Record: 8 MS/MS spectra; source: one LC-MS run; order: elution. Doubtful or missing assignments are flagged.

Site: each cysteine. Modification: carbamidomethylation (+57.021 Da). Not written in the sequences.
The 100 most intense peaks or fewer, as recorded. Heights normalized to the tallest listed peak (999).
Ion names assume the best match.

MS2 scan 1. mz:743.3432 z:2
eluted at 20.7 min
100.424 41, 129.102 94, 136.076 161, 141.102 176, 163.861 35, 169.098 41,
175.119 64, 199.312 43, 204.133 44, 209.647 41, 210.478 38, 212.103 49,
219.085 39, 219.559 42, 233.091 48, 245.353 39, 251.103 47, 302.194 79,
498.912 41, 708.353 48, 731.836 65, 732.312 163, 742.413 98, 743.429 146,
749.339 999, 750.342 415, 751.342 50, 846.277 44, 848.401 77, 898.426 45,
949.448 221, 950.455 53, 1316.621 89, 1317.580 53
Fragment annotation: 749.339 = y6 | 750.342 = y6 isotope | 949.448 = y8 | 732.312 = y6-NH3 | 136.076 = imm(Y) | 848.401 = y7 | 175.119 = y1 | 950.455 = y8 isotope | 751.342 = y6 2nd isotope | 233.091 = b2-H2O | 251.103 = b2
Peptide: YSGTQTVPPCYGR
Estimated confidence: 0.90

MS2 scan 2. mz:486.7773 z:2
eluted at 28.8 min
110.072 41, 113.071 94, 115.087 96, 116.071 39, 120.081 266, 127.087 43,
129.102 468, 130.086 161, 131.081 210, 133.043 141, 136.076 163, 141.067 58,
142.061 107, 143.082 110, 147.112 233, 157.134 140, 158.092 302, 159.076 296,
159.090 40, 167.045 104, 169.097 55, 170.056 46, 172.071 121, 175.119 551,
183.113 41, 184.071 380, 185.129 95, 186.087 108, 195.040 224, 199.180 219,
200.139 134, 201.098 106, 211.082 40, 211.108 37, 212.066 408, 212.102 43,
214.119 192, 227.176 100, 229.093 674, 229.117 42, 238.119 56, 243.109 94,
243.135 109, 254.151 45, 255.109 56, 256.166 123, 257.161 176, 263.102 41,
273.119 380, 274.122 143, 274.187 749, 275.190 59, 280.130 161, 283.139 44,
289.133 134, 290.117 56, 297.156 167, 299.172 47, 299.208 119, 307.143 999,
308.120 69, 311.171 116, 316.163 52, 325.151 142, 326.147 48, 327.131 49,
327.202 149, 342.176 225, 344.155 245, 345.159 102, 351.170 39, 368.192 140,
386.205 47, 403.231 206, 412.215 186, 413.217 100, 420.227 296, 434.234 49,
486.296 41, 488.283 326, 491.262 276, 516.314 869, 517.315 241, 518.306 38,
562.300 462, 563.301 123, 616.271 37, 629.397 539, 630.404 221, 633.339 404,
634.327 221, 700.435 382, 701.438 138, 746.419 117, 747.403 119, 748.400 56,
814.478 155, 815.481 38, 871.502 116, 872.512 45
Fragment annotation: 516.314 = y4 | 274.187 = y2 | 175.119 = y1 | 629.397 = y5 | 700.435 = y6 | 273.119 = b3 | 158.092 = y1-NH3 | 159.076 = b2 | 344.155 = b4 | 517.315 = y4 isotope | 630.404 = y5 isotope | 131.081 = a2 | 403.231 = y3 | 257.161 = y2-NH3 | 814.478 = y7 | 274.122 = b3 isotope | 701.438 = y6 isotope | 871.502 = y8 | 345.159 = b4 isotope | 243.109 = int GNA | 275.190 = y2 isotope | 141.067 = b2-H2O | 255.109 = b3-H2O | 316.163 = a4 | 327.131 = b4-NH3 | 326.147 = b4-H2O | 299.172 = int NAI | 386.205 = y3-NH3 | 872.512 = y8 isotope | 815.481 = y7 isotope
Peptide: TGNAIIEVR
Estimated confidence: 0.99

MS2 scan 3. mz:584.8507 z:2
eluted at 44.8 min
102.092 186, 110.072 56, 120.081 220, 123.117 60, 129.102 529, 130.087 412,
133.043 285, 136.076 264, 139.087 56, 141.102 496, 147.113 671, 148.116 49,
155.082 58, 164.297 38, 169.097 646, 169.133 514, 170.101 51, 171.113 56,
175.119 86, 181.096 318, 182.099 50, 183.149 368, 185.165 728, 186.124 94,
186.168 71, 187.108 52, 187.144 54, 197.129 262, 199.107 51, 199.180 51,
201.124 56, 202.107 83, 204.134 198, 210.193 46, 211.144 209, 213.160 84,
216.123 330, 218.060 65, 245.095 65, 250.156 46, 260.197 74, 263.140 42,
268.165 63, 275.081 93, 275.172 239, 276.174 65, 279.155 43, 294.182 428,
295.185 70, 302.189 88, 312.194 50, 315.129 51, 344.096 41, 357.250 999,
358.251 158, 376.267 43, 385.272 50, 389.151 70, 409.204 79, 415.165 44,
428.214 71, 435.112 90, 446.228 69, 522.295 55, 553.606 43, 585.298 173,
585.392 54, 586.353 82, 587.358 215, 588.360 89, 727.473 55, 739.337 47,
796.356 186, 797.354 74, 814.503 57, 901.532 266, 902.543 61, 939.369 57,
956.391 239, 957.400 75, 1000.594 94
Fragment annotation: 357.250 = y3 | 147.113 = y1 | 169.097 = b2 | 129.102 = y1-H2O | 141.102 = a2 | 130.087 = y1-NH3 | 901.532 = y9 | 358.251 = y3 isotope | 1000.594 = y10 | 260.197 = y2 | 268.165 = b3 | 902.543 = y9 isotope | 814.503 = y8 | 727.473 = y7 | 170.101 = b2 isotope | 148.116 = y1 isotope | 250.156 = b3-H2O
Peptide: APVSSSALVPIK
Estimated confidence: 0.99

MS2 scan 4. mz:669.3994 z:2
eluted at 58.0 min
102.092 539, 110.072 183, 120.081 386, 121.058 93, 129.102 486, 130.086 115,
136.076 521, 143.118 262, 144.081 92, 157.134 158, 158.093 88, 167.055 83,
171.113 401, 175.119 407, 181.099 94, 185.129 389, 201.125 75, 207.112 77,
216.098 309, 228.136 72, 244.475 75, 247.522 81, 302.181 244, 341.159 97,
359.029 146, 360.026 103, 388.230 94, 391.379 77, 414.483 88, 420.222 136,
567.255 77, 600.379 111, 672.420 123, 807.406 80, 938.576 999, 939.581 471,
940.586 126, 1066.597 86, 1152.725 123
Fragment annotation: 938.576 = y10 | 939.581 = y10 isotope | 175.119 = y1 | 185.129 = b2 | 157.134 = a2 | 940.586 = y10 2nd isotope | 600.379 = y6 | 388.230 = y4 | 158.093 = y1-NH3 | 228.136 = int IGG
Peptide: LASQPGLAVIGGVR
Estimated confidence: 0.90

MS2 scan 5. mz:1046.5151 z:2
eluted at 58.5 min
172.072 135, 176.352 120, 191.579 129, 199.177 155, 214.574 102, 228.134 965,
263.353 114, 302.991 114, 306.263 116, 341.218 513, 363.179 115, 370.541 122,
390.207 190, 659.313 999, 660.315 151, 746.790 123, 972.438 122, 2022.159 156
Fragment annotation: 659.313 = y6 | 228.134 = b2 | 341.218 = b3 | 390.207 = y3 | 660.315 = y6 isotope | 172.072 = int GN
Peptide: INIIFQQGNNYQPGDSQR
Estimated confidence: 0.60

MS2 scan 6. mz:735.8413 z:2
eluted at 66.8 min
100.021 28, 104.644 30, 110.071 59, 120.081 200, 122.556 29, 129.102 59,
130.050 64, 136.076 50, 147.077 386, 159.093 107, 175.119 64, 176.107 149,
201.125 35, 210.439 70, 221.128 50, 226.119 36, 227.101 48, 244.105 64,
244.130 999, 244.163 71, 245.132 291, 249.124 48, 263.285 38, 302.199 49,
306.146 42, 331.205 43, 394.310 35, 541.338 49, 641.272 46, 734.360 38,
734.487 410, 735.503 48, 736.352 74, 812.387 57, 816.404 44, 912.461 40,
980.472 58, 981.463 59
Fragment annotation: 120.081 = imm(F) | 159.093 = imm(W) | 244.163 = y2 | 129.102 = y1-H2O | 136.076 = imm(Y) | 221.128 = a2 | 541.338 = y5 | 249.124 = b2 | 816.404 = y7 | 331.205 = y3 | 306.146 = b3
Peptide: FTGWYDCPLSPK
Estimated confidence: 0.90

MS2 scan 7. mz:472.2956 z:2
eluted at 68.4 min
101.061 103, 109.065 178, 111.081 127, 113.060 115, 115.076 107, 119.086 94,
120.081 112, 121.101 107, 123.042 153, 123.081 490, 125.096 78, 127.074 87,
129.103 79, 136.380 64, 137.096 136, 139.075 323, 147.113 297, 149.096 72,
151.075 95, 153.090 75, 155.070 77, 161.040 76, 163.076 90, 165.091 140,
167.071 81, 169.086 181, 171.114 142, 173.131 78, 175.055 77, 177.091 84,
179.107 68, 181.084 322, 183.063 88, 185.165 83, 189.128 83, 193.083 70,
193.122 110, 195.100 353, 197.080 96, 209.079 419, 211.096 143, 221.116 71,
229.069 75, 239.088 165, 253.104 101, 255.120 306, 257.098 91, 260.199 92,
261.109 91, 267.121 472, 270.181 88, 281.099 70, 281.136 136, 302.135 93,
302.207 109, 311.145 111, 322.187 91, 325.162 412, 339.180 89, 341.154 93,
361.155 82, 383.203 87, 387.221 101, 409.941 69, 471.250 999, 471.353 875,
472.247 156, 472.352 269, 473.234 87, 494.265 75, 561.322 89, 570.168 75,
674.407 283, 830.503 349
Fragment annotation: 830.503 = y8 | 147.113 = y1 | 674.407 = y6 | 171.114 = b2 | 260.199 = y2 | 561.322 = y5 | 270.181 = b3 | 129.103 = y1-H2O
Peptide: IGVLSDVLK
Estimated confidence: 0.90

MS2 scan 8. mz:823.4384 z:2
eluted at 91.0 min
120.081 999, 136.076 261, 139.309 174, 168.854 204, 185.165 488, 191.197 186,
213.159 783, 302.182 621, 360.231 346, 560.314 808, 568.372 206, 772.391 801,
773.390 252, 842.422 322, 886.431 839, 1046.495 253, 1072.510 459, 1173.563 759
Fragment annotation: 120.081 = imm(F) | 886.431 = y8 | 560.314 = y5 | 772.391 = y7 | 213.159 = b2 | 1173.563 = y10 | 185.165 = a2 | 1072.510 = y9 | 360.231 = b3 | 773.390 = y7 isotope
Peptide: LVFITWNPDTANVR
Estimated confidence: 0.99

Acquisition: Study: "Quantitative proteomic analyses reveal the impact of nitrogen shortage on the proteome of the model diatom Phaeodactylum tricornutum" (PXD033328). Species sampled: Phaeodactylum tricornutum. Sample conditions: strain: Pt1 CCMP2561; material: cells; time: 7 days. The sample was digested using trypsin. Mass spectrometer: Q Exactive HF. Fragmentation method: HCD.